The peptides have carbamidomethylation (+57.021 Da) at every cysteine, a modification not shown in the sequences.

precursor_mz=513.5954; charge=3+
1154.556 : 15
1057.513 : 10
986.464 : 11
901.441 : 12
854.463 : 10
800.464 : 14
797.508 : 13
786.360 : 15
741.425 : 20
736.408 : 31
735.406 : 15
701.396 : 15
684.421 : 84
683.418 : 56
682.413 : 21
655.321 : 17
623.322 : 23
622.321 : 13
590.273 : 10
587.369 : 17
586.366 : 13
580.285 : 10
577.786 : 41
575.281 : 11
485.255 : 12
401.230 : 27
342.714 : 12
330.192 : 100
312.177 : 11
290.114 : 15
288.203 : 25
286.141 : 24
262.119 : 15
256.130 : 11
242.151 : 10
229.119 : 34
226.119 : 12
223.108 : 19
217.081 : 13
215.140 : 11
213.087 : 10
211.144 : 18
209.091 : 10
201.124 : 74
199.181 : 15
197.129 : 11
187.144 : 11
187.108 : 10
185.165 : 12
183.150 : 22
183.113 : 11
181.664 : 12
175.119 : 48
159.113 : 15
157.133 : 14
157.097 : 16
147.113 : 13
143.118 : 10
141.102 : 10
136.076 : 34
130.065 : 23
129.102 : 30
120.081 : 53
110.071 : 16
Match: VGEVPASLMHEVDR
ID confidence: 0.99
Elemental formula: C65H107N19O22S
Calculated monoisotopic mass: 1537.7559 Da
Mass error: +5.5 ppm
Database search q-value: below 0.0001
Protein match: Endoribonuclease MazF6 (mazF6, P9WII3)
Position in protein: 93-106
Residues the ladder does not order: V1-G2, S7-L8, H10-D13
Marked peaks: 110.071 -> immonium H | 129.102 -> a2 | 157.097 -> b2 | 175.119 -> y1 | 256.130 -> PAS internal | 286.141 -> b3 | 577.786 -> y10^2+ | 622.321 -> b7-18 | 655.321 -> y5 | 735.406 -> b8-18 | 786.360 -> y6 | 986.464 -> y8 | 1057.513 -> y9 | 1154.556 -> y10

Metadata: Species: Mycobacterium tuberculosis H37Rv. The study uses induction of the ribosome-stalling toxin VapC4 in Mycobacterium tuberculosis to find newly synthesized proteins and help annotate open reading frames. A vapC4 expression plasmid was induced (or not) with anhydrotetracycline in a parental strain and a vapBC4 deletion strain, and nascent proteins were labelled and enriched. The digestion used trypsin. Instrument = Orbitrap Eclipse.